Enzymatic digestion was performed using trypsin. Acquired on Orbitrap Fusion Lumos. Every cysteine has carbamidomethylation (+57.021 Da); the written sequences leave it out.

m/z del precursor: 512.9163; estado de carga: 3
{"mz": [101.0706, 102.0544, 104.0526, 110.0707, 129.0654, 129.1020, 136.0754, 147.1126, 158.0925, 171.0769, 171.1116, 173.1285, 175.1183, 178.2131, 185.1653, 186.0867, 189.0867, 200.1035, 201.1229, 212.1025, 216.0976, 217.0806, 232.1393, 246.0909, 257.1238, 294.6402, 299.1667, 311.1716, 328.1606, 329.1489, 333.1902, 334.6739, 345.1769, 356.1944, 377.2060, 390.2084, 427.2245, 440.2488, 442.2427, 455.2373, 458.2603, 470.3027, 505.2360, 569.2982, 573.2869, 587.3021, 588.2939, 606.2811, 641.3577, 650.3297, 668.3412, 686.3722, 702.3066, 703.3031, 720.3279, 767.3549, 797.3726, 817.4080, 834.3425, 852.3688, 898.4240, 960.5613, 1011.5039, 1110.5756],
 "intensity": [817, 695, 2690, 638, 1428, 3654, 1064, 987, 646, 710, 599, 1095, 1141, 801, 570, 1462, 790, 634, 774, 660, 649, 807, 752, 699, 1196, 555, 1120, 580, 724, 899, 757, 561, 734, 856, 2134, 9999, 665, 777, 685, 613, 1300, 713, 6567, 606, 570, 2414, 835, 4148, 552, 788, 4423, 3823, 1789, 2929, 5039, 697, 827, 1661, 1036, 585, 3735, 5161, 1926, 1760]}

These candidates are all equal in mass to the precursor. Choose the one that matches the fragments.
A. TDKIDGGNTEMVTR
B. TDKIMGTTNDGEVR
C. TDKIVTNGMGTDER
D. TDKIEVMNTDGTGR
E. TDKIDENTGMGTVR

D, peptide TDKIEVMNTDGTGR.

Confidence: 0.99
Assigned peaks: 390.2084 y4, 505.2360 y5, 720.3279 y7, 606.2811 y6, 686.3722 b6, 703.3031 y7-17, 104.0526 immonium M, 587.3021 b5, 702.3066 y7-18, 817.4080 b7, 458.2603 b4, 175.1183 y1, 834.3425 y8-17, 217.0806 b2, 189.0867 a2, 440.2488 b4-18, 333.1902 y3, 232.1393 y2, 345.1769 b3, 246.0909 internal MN, 102.0544 immonium E, 216.0976 internal NT, 158.0925 y1-17, 569.2982 b5-18, 294.6402 y6-18^2+